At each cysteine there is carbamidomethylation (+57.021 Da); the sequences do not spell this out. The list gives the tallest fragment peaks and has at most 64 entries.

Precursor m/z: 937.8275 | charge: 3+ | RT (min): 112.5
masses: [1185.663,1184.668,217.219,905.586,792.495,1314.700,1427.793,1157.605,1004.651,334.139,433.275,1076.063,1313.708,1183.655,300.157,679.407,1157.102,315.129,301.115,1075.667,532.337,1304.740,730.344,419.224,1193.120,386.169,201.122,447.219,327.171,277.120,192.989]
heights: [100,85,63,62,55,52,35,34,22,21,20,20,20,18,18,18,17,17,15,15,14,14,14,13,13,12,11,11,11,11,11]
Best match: LADQAYDFVRDAAANDAVILFVGTKK, 90%
PTMs: none; Formula: C127H199N33O39; Theoretical neutral mass: 2810.4603 Da; Precursor error: +0.1 ppm; Matched intensity: 36%; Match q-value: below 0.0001; From protein: Small ribosomal subunit protein uS2 (rpsB, Q8DS11); Residues: 49-74; Protein's organism: Streptococcus mutans; Order not shown by the fragments: L1-D3, Q4-A5, Y6-A14, N15-D16, G23-K26
Fragment annotation:
300.157	b3
315.129	internal ADQ
433.275	y4
532.337	y5
679.407	y6
792.495	y7
905.586	y8
1004.651	y9
1075.667	y10
1157.102	y21++
1157.605	y21++ 13C
1304.740	y12

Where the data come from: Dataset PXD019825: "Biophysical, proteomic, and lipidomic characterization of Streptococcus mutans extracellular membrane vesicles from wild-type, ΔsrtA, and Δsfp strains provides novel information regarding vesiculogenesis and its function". The sample comes from Streptococcus mutans serotype C. Protease for the digest: trypsin. Note that the instrument was Q Exactive HF.